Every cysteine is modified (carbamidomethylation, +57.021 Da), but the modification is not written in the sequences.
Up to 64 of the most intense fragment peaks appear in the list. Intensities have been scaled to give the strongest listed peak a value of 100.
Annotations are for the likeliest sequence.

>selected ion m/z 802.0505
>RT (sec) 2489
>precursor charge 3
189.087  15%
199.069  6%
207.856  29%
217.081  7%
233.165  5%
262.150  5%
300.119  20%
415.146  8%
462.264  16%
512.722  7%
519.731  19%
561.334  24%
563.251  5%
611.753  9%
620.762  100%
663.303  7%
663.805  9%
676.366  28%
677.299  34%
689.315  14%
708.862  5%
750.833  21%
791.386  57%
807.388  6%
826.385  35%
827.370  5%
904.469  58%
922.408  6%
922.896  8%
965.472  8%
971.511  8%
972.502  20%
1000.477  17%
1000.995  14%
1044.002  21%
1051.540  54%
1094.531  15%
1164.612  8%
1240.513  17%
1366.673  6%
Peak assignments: 262.150 (y2) | 462.264 (y4) | 561.334 (y5) | 676.366 (y6) | 791.386 (y7) | 904.469 (y8) | 1051.540 (y9) | 1164.612 (y10) | 1366.673 (y12) | 1000.477 (y18++) | 1044.002 (y19++) | 1094.531 (y20++) | 217.081 (b2) | 689.315 (b7) | 826.385 (b8) | 519.731 (b10++) | 563.251 (b11++) | 1240.513 (b12) | 620.762 (b12++) | 677.299 (b13++) | 750.833 (b14++) | 807.388 (b15++) | 922.408 (b17++) | 199.069 (b2-H2O) | 300.119 (b3-H2O) | 611.753 (b12-H2O++) | 189.087 (a2) | 415.146 (int. PDSD)
Peptide candidates:
- DTTSAGRHPDSDIFLDDVTVSR, 99%
Modifications: none
Elemental formula: C100H158N30O39
Matched intensity: 84%
Backbone bonds with an ion: 15 of 21
From protein: FHA domain-containing protein (RAM_25405, A0A9R0UA78)
Species: Amycolatopsis mediterranei
Measured neutral mass: 2403.130 Da
Stretches of unproven order: D1-T2, A5-R7, P9-D10, T19-V20, S21-R22

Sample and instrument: The sample was prepared from Amycolatopsis mediterranei S699. Conditions of this sample: material: cells. For digestion, trypsin was used. The spectra were recorded on Q Exactive.